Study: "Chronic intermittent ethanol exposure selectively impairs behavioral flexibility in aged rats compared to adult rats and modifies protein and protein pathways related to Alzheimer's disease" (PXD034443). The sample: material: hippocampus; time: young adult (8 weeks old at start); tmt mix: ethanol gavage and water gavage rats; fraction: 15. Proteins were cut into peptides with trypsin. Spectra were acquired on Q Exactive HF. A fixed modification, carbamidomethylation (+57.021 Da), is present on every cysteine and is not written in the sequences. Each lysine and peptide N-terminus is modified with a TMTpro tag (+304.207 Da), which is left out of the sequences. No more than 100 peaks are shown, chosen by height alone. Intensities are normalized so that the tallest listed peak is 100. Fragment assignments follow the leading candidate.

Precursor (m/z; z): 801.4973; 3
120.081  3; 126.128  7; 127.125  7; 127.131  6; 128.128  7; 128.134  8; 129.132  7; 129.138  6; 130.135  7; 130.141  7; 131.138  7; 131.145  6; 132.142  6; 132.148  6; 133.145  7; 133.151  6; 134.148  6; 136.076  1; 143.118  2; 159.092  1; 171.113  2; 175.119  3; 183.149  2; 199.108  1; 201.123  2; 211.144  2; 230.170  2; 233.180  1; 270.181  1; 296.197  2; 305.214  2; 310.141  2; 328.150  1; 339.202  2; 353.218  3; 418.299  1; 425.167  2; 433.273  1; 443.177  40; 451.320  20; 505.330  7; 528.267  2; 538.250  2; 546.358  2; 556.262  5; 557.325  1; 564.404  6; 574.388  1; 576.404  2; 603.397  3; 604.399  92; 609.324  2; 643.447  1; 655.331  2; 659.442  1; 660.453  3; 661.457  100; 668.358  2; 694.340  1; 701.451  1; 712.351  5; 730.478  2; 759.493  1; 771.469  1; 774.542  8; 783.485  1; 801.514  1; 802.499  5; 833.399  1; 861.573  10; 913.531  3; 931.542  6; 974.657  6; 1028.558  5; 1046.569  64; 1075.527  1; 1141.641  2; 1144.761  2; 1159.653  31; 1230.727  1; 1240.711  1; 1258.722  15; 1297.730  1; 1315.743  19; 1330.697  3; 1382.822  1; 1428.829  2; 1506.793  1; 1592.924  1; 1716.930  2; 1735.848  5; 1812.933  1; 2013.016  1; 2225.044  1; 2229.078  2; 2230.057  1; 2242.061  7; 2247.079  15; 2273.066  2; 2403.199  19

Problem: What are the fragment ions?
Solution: [(451.320, "y1 +K"), (564.404, "y2 +L"), (661.457, "y3 +P"), (774.542, "y4 +I"), (861.573, "y5 +S"), (974.657, "y6 +I"), (1144.761, "y8 +GI"), (505.330, "b2 +SL"), (604.399, "b3 +V"), (701.451, "b4 +P"), (931.542, "b6 +TE"), (1046.569, "b7 +D"), (1159.653, "b8 +L"), (1258.722, "b9 +V"), (1315.743, "b10 +G"), (1428.829, "b11 +I"), (643.447, "y3-H2O"), (913.531, "b6-H2O"), (1028.558, "b7-H2O"), (1141.641, "b8-H2O"), (1240.711, "b9-H2O"), (1297.730, "b10-H2O"), (576.404, "a3"), (1230.727, "a9"), (143.118, "int(GI-CO)"), (171.113, "int(GI)"), (183.149, "int(IP-CO)"), (199.108, "int(PT)"), (201.123, "int(IS)"), (211.144, "int(IP)"), (270.181, "int(LVG)"), (310.141, "int(PTE-H2O)"), (328.150, "int(PTE)"), (443.177, "int(PTED)"), (556.262, "int(PTEDL)"), (655.331, "int(PTEDLV)"), (305.214, "cleaved tag"), (126.128, "reporter"), (127.125, "reporter"), (127.131, "reporter"), (128.128, "reporter"), (128.134, "reporter"), (129.132, "reporter"), (129.138, "reporter"), (130.135, "reporter"), (130.141, "reporter"), (131.138, "reporter"), (131.145, "reporter"), (132.142, "reporter"), (132.148, "reporter"), (133.145, "reporter"), (133.151, "reporter"), (134.148, "reporter")]

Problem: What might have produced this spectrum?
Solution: SLVPTEDLVGIISIPLK
Certainty: high, 99%